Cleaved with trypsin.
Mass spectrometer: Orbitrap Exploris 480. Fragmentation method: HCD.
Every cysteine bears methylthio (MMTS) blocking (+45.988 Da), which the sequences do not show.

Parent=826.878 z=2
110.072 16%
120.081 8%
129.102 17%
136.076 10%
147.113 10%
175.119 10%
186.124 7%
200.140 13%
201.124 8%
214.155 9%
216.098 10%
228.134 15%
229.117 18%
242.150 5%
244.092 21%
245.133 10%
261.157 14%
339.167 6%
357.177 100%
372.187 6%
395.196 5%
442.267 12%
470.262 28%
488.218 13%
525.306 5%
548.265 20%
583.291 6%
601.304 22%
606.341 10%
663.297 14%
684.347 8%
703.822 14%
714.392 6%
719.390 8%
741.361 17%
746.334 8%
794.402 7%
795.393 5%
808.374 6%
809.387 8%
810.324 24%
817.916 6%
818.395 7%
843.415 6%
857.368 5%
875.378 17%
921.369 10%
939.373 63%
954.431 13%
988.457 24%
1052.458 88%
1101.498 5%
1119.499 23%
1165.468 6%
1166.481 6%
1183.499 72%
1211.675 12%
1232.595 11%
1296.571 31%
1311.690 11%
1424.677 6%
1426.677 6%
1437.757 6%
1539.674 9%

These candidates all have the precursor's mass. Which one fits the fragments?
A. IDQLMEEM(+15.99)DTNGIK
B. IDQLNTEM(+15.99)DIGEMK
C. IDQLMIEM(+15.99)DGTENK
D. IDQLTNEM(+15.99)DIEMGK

Candidate C. Counting the matched b and y ions gives 9 for A, 7 for B, 16 for C and 7 for D.

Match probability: 0.99
Annotation: 147.113 y1, 261.157 y2, 548.265 y5, 663.297 y6, 810.324 y7, 939.373 y8, 1052.458 y9, 1183.499 y10, 1296.571 y11, 1539.674 y13, 229.117 b2, 357.177 b3, 470.262 b4, 601.304 b5, 714.392 b6, 843.415 b7, 129.102 y1-H2O, 372.187 y3-H2O, 746.334 y7-CH4SO, 875.378 y8-CH4SO, 921.369 y8-H2O, 988.457 y9-CH4SO, 1119.499 y10-CH4SO, 1165.468 y10-H2O, 1166.481 y10-NH3, 703.822 y12-H2O^2, 339.167 b3-H2O, 583.291 b5-H2O, 201.124 a2, 442.267 a4, 214.155 internal QL-CO, 216.098 internal DQ-CO, 242.150 internal QL, 244.092 internal DQ, 245.133 internal LM, 488.218 internal DQLM